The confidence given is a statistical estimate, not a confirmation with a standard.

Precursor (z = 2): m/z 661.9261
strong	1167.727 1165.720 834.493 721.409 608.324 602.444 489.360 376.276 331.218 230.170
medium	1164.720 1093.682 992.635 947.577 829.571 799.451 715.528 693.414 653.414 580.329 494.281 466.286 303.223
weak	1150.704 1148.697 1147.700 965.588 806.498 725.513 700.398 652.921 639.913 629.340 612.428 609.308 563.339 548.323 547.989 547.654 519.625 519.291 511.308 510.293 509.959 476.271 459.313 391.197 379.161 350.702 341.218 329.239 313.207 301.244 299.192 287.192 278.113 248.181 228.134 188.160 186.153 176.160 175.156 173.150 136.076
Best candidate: (+229.16)-TYNIILK(+229.16)
Probability: 50%
Alternative assignments: (+229.16)-TYNLILK(+229.16) (50%)
Observed mass: 1321.838 Da
Annotation (top candidate):
136.076,immonium Y
228.134,internal NI
230.170,cleaved tag
278.113,internal YN
303.223,a1
331.218,b1
341.218,internal NII
376.276,y1
391.197,internal YNI
466.286,a2
476.271,b2-H2O
489.360,y2
494.281,b2
580.329,a3
602.444,y3
608.324,b3
652.921,parent-H2O++
653.414,parent-NH3++
693.414,a4
715.528,y4
721.409,b4
806.498,a5
829.571,y5
834.493,b5
947.577,b6
992.635,y6

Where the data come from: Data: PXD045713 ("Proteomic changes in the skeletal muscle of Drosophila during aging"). Source species: Drosophila melanogaster. Sample details: run type: fraction series; strain: w1118; material: thorax (skeletal muscle), male; mixed conditions: age 1 week and 8 weeks; fraction: 9. Enzymatic digestion was performed using trypsin. Spectra from Orbitrap Fusion, fragmentation method HCD.